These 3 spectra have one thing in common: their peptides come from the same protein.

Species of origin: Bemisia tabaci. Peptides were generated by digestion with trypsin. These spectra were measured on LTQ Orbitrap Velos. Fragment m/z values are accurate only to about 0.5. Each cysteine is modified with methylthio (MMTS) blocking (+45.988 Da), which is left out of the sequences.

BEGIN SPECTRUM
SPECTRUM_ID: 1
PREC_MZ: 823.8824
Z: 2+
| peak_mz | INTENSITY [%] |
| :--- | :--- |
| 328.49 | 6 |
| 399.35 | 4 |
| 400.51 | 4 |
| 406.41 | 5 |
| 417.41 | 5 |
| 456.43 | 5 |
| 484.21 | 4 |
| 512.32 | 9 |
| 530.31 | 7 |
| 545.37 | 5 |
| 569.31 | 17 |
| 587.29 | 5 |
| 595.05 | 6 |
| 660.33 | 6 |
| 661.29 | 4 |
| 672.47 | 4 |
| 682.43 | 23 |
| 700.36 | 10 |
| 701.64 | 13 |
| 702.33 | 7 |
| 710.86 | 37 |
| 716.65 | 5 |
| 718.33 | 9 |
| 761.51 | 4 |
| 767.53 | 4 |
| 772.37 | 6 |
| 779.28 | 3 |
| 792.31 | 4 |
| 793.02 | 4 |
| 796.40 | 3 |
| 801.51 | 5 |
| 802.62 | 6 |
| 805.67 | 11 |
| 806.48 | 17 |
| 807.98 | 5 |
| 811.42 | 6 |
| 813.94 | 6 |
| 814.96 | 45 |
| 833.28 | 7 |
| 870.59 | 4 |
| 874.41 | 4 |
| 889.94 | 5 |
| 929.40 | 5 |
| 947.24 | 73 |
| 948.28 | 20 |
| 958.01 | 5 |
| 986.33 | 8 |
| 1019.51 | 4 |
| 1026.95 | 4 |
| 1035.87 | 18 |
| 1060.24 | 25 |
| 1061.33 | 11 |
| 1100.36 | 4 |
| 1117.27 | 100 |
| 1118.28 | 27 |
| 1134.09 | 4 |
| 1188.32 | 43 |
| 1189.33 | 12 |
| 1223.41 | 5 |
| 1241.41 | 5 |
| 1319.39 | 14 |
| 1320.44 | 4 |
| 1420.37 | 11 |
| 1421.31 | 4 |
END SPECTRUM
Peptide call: LLTMAGINDCYTSAK, very high
Annotated peaks: 1117.27 is y(10) | 947.24 is y(8) | 814.96 is p-H2O(2+) | 1188.32 is y(11) | 710.86 is y(13)(2+) | 1118.28 is y(10) 13C | 1060.24 is y(9) | 682.43 is b(7)-H2O | 948.28 is y(8) 13C | 569.31 is y(5) or b(6)-H2O | 1319.39 is y(12) | 701.64 is y(13)-H2O(2+) | 1189.33 is y(11) 13C | 1420.37 is y(13) | 700.36 is b(7) | 718.33 is y(6) | 512.32 is b(5)-H2O | 530.31 is b(5) | 833.28 is y(7) | 660.33 is y(12)(2+) | 1223.41 is b(11)-H2O | 1241.41 is b(11) | 587.29 is b(6) | 929.40 is b(9) | 1100.36 is y(10)-NH3 | 1421.31 is y(13) 13C | 1320.44 is y(12) 13C | 796.40 is b(8)-H2O

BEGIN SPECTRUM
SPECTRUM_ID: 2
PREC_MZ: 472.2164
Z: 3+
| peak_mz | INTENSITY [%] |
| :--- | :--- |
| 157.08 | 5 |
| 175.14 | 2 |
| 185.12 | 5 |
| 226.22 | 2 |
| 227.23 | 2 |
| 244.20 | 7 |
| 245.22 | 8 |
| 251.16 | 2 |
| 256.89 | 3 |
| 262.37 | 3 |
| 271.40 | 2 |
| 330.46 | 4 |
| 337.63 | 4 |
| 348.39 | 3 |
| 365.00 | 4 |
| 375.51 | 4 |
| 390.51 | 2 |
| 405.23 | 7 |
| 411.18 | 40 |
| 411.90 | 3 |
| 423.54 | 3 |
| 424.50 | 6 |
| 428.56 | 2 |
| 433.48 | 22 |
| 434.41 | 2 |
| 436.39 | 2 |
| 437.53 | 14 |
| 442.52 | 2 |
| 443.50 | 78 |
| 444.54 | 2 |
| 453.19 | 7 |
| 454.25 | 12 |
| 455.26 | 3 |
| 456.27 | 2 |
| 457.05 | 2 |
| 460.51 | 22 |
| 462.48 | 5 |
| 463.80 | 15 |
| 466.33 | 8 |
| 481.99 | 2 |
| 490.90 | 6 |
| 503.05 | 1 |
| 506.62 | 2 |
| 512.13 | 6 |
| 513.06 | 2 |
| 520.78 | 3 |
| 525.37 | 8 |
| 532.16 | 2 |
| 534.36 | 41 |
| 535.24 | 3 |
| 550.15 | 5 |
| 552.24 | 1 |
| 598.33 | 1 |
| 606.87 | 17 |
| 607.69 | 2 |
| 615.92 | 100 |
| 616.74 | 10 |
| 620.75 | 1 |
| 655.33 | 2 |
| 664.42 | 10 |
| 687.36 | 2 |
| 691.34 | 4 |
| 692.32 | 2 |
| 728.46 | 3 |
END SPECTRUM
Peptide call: SPYSDHSEHLSR, very high
Annotated peaks: 615.92 is y(10)(2+) | 443.50 is y(11)(3+) | 534.36 is y(9)(2+) | 411.18 is y(10)(3+) | 433.48 is y(7)(2+) | 606.87 is y(10)-H2O(2+) | 437.53 is y(11)-H2O(3+) or y(11)-NH3(3+) | 664.42 is y(11)(2+) | 525.37 is y(9)-H2O(2+) | 490.90 is y(8)(2+) | 550.15 is b(5) | 185.12 is b(2) | 520.78 is b(9)(2+) | 728.46 is y(6) | 532.16 is b(5)-H2O | 175.14 is y(1)

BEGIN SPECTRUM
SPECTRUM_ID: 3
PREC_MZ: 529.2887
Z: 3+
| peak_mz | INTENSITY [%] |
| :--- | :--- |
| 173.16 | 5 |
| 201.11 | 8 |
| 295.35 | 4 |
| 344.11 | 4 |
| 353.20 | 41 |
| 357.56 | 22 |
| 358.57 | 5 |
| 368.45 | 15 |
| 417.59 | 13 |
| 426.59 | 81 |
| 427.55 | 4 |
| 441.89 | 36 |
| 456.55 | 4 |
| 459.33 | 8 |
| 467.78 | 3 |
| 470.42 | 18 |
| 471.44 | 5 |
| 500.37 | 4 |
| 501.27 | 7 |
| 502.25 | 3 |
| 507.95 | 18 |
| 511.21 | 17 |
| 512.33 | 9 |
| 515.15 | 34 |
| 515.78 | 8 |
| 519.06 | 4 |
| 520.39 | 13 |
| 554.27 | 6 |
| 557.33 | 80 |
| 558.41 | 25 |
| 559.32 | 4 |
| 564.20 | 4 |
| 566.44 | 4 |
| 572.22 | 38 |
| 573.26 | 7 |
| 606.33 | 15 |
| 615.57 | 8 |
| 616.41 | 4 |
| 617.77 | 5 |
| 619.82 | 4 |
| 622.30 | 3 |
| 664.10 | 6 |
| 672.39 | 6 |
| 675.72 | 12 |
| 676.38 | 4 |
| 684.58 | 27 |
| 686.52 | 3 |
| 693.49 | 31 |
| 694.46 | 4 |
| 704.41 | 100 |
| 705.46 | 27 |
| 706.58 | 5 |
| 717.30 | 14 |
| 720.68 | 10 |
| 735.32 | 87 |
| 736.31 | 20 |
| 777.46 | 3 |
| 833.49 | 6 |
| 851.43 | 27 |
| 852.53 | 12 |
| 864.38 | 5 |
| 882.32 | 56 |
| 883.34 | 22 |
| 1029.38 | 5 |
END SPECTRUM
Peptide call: SLEEIYFFSLPIK, very high
Annotated peaks: 704.41 is y(6) | 735.32 is b(6) | 426.59 is y(7)(2+) | 557.33 is y(5) | 882.32 is b(7) | 353.20 is y(6)(2+) | 572.22 is b(5) | 441.89 is b(7)(2+) | 515.15 is b(8)(2+) | 693.49 is y(11)(2+) | 684.58 is y(11)-H2O(2+) | 851.43 is y(7) | 705.46 is y(6) 13C | 558.41 is y(5) 13C | 883.34 is b(7) 13C | 736.31 is b(6) 13C | 507.95 is y(8)(2+) | 470.42 is y(4) | 606.33 is b(10)-H2O(2+) | 368.45 is b(6)(2+) | 717.30 is b(6)-H2O | 852.53 is y(7) 13C | 720.68 is b(12)(2+) | 615.57 is b(10)(2+) | 201.11 is b(2) | 573.26 is b(5) 13C | 833.49 is y(7)-H2O | 554.27 is b(5)-H2O | 471.44 is y(4) 13C | 1029.38 is b(8) | 173.16 is a(2) | 864.38 is b(7)-H2O | 564.20 is y(9)(2+) | 619.82 is y(10)-H2O(2+)

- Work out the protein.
  Small ribosomal subunit protein uS5 (BEMITA_LOCUS6042, A0A7S5LJZ4).

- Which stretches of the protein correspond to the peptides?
  SLEEIYFFSLPIK (66-78), LLTMAGINDCYTSAK (202-216), SPYSDHSEHLSR (253-264).

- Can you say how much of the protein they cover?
  Residue count: 40 covered of 276 total (14%).